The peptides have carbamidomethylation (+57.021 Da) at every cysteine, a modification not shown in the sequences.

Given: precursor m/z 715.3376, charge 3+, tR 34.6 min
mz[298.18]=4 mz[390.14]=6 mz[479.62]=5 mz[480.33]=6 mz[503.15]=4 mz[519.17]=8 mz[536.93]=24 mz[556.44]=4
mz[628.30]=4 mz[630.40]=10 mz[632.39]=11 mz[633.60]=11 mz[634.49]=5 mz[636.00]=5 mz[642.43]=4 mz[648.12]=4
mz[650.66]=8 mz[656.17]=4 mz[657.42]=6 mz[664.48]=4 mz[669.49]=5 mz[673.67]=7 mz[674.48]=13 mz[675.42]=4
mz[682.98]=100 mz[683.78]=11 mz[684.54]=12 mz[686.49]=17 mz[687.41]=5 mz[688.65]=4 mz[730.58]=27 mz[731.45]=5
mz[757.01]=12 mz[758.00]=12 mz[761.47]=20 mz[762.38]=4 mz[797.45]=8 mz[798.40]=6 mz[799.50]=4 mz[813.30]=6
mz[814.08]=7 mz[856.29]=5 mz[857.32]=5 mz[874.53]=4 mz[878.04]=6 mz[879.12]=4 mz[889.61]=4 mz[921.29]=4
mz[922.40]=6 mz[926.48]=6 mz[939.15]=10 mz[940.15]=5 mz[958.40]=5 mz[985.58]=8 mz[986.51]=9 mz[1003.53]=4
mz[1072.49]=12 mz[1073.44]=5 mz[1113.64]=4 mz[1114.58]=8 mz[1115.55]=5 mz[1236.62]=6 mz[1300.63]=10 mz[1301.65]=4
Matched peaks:
390.14  y3
519.17  y4
632.39  y5
761.47  y6
874.53  y7
630.40  b6
958.40  b9
636.00  b13²⁺
757.01  b15²⁺
878.04  b17²⁺
682.98  b14-H2O²⁺
536.93  b11²⁺ or y9²⁺
985.58  b19²⁺ or y19-H2O²⁺
1072.49  b11 or y9
762.38  y6 iso1
What it could be:
  RAGGQCPACGGPTLELESQR (confidence 99%)
Monoisotopic mass: 2142.9899 Da
Mass error: +0.5 ppm
Intensity explained: 42%
Bonds covered: 7 of 19
Observed mass: 2142.991 Da
Stretches of unproven order: R1-C6, P7-C9, G10-T13, S18-R20

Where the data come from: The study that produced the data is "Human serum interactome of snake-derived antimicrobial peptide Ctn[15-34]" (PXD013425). The specimen is from Homo sapiens. The digesting enzyme was trypsin. Spectra were recorded on LTQ Orbitrap Velos using CID fragmentation. MS2 resolution: low (0.5 m/z tolerance).